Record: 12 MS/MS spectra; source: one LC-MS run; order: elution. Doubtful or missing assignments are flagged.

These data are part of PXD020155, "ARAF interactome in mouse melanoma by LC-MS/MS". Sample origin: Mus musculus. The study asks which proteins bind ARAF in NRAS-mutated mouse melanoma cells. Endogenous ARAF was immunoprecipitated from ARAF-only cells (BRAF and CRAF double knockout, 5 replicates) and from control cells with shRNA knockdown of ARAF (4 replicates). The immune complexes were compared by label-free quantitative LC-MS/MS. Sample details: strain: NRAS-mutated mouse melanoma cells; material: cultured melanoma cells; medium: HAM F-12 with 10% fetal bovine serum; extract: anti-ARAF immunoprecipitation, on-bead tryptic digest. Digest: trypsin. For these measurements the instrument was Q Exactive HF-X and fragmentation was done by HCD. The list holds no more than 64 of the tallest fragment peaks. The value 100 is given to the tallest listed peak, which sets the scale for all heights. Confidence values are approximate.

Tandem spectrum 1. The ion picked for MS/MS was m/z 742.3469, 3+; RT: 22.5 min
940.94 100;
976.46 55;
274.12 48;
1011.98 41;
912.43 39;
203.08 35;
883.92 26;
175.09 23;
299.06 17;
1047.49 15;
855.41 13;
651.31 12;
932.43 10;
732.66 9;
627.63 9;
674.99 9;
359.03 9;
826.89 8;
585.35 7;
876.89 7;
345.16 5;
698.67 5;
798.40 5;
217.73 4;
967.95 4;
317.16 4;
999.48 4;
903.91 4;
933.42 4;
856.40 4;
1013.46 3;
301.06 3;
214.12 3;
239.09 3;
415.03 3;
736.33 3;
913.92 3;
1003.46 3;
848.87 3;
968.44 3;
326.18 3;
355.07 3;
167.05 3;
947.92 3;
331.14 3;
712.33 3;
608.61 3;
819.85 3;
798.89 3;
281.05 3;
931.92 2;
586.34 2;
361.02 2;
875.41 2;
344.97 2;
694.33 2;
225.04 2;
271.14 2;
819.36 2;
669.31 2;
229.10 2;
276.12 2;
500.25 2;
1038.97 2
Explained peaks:
a2 175.09
b2 203.08
int(AAA) 214.12
int(AAAG) 271.14
b3 274.12
a4 317.16
b4 345.16
y11^2 500.25
y6 585.35
y22^3 651.31
y23^3 674.99
y24^3 698.67
parent-H2O^3 736.33
y16^2 798.40
y17^2 826.89
y18^2 855.41
y19-NH3^2 875.41
y19^2 883.92
y20-NH3^2 903.91
y20^2 912.43
y21-H2O^2 931.92
y21-NH3^2 932.43
y21^2 940.94
y22-NH3^2 967.95
y22^2 976.46
y11 999.48
y23-NH3^2 1003.46
y23^2 1011.98
y24-NH3^2 1038.97
y24^2 1047.49
Likeliest peptide: MAAAGGGGGGGRYYGGGNEGGRAPK
Probability: 90%

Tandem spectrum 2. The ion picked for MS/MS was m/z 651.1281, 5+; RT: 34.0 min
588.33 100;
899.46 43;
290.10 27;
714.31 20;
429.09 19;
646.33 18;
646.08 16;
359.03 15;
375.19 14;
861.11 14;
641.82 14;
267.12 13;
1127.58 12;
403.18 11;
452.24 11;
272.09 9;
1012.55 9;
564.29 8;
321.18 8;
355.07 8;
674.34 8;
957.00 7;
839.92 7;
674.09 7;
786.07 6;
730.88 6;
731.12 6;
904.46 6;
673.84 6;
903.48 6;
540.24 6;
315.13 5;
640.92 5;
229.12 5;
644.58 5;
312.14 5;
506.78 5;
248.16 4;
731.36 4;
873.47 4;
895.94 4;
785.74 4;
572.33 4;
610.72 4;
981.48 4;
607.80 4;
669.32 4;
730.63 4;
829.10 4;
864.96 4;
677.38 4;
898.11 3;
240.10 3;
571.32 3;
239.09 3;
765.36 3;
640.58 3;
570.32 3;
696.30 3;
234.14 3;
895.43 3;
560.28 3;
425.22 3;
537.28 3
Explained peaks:
y2 248.16
b3 315.13
y8^2 452.24
y10^2 560.28
int(PEGQEK) 669.32
y6 677.38
y22^3 785.74
y22^3 iso1 786.07
y24^3 861.11
y16^2 864.96
b17^2 895.94
y17-H2O^2 899.46
y8 903.48
y18^2 957.00
y19-NH3^2 1012.55
Likeliest peptide: DAQQVEPEGQEKPSPAVVRSTDPETAKETK
Probability: 90%

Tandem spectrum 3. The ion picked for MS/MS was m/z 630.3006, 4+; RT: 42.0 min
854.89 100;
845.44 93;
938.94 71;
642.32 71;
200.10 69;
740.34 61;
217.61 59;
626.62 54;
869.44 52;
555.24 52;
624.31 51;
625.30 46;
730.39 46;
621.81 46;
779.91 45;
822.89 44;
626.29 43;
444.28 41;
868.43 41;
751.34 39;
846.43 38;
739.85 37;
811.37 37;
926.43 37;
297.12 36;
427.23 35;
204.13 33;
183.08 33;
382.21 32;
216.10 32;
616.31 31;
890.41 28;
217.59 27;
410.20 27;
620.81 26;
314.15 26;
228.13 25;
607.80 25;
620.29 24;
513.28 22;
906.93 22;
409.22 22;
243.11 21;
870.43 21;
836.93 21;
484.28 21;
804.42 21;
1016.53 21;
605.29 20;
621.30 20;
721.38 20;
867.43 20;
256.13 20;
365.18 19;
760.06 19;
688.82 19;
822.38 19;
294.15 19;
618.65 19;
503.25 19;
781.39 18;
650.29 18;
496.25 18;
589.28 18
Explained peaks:
y2 204.13
int(ASG) 216.10
b2 243.11
int(PAS) 256.13
b3-NH3 297.12
b3 314.15
b4-H2O 409.22
b4-NH3 410.20
b4 427.23
b5-H2O 496.25
y9^2 503.25
b6-H2O 624.31
b6-NH3 625.30
y18^3 626.29
y18^3 iso1 626.62
b6 642.32
y12^2 688.82
b7-H2O 721.38
y7 781.39
y15^2 811.37
y16-CH4SO^2 822.89
y16^2 854.89
y8 868.43
y17^2 890.41
y18-CH4SO^2 906.93
y18^2 938.94
Likeliest peptide: QNAISQPASGSTFSHHSMVSM(+15.99)LGK
Probability: 60%
Competing matches: QNAISQPASGSTFSHHSM(+15.99)VSMLGK, probability 35%
The site of the modification is ambiguous.

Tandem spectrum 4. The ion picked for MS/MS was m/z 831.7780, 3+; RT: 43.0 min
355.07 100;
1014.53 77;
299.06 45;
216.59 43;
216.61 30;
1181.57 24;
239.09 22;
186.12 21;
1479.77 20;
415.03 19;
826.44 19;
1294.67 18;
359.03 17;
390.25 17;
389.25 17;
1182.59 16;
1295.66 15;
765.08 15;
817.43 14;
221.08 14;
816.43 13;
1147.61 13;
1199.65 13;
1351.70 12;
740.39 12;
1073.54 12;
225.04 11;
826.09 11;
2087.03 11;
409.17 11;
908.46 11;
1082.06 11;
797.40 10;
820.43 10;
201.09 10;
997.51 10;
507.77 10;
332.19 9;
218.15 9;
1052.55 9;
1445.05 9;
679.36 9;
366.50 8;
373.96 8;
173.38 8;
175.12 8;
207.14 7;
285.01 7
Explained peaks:
b2 201.09
y2 218.15
y3 332.19
y9^2 507.77
b15^2 740.39
y22^3 765.08
y7 816.43
parent-NH3^3 826.09
y9-NH3 997.51
y9 1014.53
b11 1052.55
b12 1181.57
y11 1199.65
b13 1294.67
b14 1351.70
b15 1479.77
Likeliest peptide: AEGPGLNRTGVELGKPTHFTVNAK
Probability: 90%

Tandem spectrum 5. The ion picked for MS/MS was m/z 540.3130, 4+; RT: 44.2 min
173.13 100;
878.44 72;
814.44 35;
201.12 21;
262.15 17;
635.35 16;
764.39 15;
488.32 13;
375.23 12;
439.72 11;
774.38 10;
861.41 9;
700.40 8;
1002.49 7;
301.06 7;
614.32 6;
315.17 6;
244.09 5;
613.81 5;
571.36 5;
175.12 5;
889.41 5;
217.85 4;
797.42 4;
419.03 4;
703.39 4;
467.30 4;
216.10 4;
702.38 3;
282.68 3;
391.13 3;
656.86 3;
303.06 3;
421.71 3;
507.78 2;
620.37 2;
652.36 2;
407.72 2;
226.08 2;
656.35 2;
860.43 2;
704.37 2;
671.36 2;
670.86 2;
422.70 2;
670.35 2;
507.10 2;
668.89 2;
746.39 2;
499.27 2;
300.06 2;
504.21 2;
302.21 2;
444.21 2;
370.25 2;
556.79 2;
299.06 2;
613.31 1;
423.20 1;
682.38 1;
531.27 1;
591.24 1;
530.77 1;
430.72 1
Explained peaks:
y1 175.12
b5^2 282.68
b3 370.25
b4 467.30
y11-CH4SO^2 620.37
y11^2 652.36
Likeliest peptide: KQLPPPPPPVPPPRPLM(+15.99)QR
Probability: 45%
Likely also present: SINEM(+15.99)LLSR (2+, m/z 539.78): b2 201.12, y2 262.15, b3 315.17, y3 375.23, b4 444.21, y4 488.32, y5 635.35, y6 764.39, y7 878.44

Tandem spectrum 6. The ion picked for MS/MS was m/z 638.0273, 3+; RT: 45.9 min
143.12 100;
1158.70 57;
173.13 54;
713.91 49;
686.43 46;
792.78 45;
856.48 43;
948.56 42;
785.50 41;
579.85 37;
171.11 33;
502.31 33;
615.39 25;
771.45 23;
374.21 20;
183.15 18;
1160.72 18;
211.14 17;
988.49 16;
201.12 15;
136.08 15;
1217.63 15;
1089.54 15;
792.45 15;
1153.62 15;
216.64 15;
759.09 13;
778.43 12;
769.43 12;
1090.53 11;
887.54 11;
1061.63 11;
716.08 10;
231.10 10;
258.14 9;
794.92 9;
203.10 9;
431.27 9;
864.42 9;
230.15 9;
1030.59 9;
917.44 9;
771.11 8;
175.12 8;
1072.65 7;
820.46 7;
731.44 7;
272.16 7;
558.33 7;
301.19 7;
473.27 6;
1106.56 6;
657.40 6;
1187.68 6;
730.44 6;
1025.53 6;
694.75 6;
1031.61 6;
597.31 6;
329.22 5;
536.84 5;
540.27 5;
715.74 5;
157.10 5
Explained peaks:
a2 173.13
y1 175.12
b2 201.12
a3 230.15
b3 258.14
y10^2 536.84
y14^2 713.91
y15-H2O^2 769.43
y15^2 778.43
y17^2 856.48
y8 887.54
b11 1025.53
y10 1072.65
y11 1187.68
Likeliest peptide: TVGVEPAADGKGVVVVMKR
Probability: 90%

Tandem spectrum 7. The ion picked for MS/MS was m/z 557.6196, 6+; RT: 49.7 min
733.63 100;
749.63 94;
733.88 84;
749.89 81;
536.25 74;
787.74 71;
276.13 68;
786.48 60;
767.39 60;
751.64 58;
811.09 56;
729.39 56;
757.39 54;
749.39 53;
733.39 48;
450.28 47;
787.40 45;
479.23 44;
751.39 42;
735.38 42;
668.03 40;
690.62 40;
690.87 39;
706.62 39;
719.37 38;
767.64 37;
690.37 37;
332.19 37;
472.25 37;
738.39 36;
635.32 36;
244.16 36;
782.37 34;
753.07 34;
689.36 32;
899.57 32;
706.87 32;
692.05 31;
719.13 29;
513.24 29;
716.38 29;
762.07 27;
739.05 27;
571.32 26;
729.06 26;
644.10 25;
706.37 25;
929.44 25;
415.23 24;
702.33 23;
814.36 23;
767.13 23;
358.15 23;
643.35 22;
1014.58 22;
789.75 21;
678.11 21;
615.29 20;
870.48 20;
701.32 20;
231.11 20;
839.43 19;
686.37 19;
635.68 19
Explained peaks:
b3 276.13
y3 332.19
y5-CH4SO 472.25
y4 479.23
y5 536.25
y6-CH4SO 571.32
y6 635.32
y19^3 689.36
y20^3 738.39
y7 782.37
Likeliest peptide: AGFAGDDAPRAVFPSIVGRPRHQGVM(+15.99)VGM(+15.99)GQK
Probability: 90%

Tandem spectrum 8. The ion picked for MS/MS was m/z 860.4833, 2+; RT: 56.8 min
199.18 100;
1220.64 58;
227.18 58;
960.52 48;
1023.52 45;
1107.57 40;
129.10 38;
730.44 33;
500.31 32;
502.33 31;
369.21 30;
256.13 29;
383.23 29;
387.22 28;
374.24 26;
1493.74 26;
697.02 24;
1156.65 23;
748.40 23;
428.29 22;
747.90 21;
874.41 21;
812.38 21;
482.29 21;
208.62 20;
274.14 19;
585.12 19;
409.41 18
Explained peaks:
y1-H2O 129.10
a2 199.18
b2 227.18
int(SSV-H2O) 256.13
int(SSV) 274.14
y3 374.24
b4-H2O 383.23
int(ISSV) 387.22
b5-H2O 482.29
b5 500.31
y4 502.33
y6 730.44
y8 960.52
y9 1107.57
y10 1220.64
Likeliest peptide: IISSVIM(+15.99)TEDIKLNK
Probability: 99%

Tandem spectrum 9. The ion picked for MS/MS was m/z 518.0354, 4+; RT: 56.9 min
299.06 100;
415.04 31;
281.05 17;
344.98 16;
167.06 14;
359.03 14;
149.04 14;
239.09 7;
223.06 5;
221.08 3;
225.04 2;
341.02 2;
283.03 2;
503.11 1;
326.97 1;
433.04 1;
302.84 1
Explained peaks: none
Likeliest peptide: RIAHFDLKPENIM(+15.99)LLDK
Probability: 60%

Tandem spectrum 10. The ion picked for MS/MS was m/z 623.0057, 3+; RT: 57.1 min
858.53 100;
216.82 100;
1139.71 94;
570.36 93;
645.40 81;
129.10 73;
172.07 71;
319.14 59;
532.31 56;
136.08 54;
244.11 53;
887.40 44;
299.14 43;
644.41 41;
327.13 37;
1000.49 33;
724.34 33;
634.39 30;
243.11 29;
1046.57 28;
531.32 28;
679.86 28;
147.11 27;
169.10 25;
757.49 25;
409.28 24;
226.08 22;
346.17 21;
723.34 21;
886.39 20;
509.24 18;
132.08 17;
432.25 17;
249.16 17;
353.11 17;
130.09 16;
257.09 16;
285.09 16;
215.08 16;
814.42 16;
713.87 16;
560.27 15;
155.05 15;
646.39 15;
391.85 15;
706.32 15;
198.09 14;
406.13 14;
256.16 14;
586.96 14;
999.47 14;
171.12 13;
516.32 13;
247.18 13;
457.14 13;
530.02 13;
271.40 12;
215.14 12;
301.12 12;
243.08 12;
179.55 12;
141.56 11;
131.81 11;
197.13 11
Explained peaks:
y1-H2O 129.10
y1-NH3 130.09
y1 147.11
b2-NH3 155.05
b2 172.07
int(ANG) 243.11
b3 301.12
y3 432.25
y4 531.32
y10^2 570.36
y12^2 634.39
y5 644.41
y6 757.49
y7 858.53
y10 1139.71
Likeliest peptide: GNENANGAPAITLLVREK
Probability: 99%

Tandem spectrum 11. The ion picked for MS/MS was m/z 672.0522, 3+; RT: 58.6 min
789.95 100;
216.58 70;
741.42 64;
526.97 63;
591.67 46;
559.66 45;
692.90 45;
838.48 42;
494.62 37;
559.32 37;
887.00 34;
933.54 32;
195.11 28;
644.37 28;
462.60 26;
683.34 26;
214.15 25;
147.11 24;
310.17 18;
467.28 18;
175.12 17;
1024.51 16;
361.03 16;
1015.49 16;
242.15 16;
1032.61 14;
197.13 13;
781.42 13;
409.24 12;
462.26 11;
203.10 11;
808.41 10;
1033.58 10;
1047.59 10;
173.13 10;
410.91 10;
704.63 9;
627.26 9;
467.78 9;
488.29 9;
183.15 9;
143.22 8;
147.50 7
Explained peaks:
y1 175.12
a2 214.15
b2 242.15
y16^3 591.67
y12^2 692.90
y13^2 741.42
y14^2 789.95
y15^2 838.48
y16^2 887.00
Likeliest peptide: QLPPPPPPVPPPRPLMQR
Probability: 90%

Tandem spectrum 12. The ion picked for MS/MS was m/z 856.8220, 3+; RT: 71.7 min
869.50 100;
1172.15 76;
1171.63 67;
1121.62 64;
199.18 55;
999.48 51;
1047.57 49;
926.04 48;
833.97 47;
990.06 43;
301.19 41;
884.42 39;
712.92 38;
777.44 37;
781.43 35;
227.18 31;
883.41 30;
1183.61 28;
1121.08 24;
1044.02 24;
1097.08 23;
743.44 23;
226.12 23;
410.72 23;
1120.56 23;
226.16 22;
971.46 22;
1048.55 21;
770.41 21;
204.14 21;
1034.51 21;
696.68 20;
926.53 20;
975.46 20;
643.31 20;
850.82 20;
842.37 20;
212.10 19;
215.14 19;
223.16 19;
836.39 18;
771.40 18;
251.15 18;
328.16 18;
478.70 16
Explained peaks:
a2 199.18
b2 227.18
y14^2 712.92
y15^2 777.44
y22^3 781.43
y16^2 833.97
parent-H2O^3 850.82
y17^2 869.50
y18^2 926.04
y19^2 990.06
y20^2 1047.57
y22^2 1171.63
Likeliest peptide: ILTFDQLALESPKGRGTVLLSGPR
Probability: 90%